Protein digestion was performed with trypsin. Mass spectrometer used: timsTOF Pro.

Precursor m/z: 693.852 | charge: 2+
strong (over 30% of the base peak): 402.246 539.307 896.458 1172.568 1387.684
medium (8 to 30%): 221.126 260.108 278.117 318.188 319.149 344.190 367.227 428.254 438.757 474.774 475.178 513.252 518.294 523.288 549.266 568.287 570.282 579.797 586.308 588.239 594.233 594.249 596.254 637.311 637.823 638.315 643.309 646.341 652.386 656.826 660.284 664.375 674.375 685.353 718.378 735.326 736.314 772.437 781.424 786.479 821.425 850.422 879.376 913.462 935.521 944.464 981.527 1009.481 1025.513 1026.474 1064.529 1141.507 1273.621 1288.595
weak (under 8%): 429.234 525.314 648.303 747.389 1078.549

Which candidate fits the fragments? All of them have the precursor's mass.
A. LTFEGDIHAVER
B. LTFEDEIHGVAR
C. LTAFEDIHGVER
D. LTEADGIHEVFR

Selected: B, LTFEDEIHGVAR. Matches (b and y ions) = 6 for A, 11 for B, 3 for C and 4 for D.

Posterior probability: 0.99
Fragment matches: 318.188 y6-NH3^2, 344.190 b3-H2O, 402.246 y4, 513.252 y9^2, 539.307 y5, 637.311 y11^2, 652.386 y6, 685.353 precursor-NH3^2, 735.326 b6, 781.424 y7, 896.458 y8, 1025.513 y9, 1172.568 y10, 1273.621 y11